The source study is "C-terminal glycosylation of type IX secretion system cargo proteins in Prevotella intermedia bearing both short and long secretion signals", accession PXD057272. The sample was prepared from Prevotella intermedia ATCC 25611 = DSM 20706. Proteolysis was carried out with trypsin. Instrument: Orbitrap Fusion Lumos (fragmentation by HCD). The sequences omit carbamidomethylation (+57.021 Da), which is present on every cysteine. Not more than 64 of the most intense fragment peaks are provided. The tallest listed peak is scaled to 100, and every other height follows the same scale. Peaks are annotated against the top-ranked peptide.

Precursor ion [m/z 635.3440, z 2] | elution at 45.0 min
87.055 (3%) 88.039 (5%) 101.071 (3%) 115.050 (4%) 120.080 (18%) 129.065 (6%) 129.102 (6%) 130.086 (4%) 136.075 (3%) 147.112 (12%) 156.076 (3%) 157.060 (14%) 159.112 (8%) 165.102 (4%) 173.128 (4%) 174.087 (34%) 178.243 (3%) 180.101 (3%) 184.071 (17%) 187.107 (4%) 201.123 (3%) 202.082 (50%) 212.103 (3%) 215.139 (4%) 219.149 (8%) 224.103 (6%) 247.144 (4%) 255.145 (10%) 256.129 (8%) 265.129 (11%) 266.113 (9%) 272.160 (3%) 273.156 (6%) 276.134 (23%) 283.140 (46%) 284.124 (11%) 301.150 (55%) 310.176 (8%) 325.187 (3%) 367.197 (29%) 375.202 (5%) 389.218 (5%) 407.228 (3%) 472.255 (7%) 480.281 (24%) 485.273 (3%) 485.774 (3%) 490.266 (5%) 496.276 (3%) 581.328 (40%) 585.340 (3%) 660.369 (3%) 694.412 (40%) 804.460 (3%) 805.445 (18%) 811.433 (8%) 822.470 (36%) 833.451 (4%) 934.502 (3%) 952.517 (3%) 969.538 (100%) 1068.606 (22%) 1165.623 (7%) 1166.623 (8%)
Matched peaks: 147.11 [y1] | 310.18 [y2] | 367.20 [y3] | 480.28 [y4] | 581.33 [y5] | 694.41 [y6] | 822.47 [y7] | 969.54 [y8] | 485.27 [y8++] | 1068.61 [y9] | 202.08 [b2] | 301.15 [b3] | 129.10 [y1-H2O] | 130.09 [y1-NH3] | 804.46 [y7-H2O] | 805.45 [y7-NH3] | 952.52 [y8-NH3] | 184.07 [b2-H2O] | 283.14 [b3-H2O] | 284.12 [b3-NH3] | 87.06 [a1] | 174.09 [a2] | 273.16 [a3] | 159.11 [int(SV-CO)] | 187.11 [int(SV)] | 215.14 [int(IT)] | 219.15 [int(VF-CO)] | 247.14 [int(VF)] | 272.16 [int(TLG)] | 276.13 [int(FQ)] | 375.20 [int(VFQ)] | 389.22 [int(FQI)] | 490.27 [int(FQIT)] | 101.07 [Imm-Q] | 120.08 [Imm-F] | 136.08 [Imm-Y] | 485.77 [y8++ M+1]
Sequences that fit:
* NSVFQITLGYK, probability 99%
Modified residues: none | Molecular formula: C59H92N14O17 | Error: -2.4 ppm | Share of listed intensity explained: 82% | Bonds covered: 9 of 10 | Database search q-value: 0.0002 | Measured neutral mass: 1268.673 Da